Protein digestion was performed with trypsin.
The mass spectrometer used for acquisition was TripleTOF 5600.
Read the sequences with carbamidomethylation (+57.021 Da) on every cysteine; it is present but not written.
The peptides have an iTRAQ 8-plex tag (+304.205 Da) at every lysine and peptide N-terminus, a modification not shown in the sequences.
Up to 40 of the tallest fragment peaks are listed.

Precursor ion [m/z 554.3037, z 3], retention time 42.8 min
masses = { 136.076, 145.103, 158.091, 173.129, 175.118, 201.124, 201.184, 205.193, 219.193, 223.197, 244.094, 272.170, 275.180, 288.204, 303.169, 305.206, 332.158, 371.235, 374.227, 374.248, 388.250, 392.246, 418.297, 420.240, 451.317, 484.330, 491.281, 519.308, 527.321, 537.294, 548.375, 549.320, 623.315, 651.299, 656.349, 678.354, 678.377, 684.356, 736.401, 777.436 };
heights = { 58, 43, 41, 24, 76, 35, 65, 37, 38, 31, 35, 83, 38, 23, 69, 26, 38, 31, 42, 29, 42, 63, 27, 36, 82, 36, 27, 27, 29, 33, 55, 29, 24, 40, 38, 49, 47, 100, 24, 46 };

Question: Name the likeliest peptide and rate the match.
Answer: SYEVTVENFLR - very strong, 99%

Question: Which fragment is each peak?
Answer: 175.118 is y1 | 288.204 is y2 | 549.320 is y4 | 678.354 is y5 | 777.436 is y6 | 392.246 is b1 | 684.356 is b3 | 158.091 is y1-NH3 | 537.294 is b2-H2O | 527.321 is a2 | 656.349 is a3 | 136.076 is Y immonium

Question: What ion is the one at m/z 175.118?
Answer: The peak at m/z 175.118 is the ion y1, which here means the last residue (R), charge 1+.

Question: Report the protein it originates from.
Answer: GPI-anchor transamidase (A0ABI7Y8C4), residues 134 to 144; the same sequence is also encoded elsewhere (other genes: 7).

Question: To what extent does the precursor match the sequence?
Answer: Calc. m/z 554.2998, error +7.1 ppm.

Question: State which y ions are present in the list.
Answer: y1, y2, y4, y5 and y6.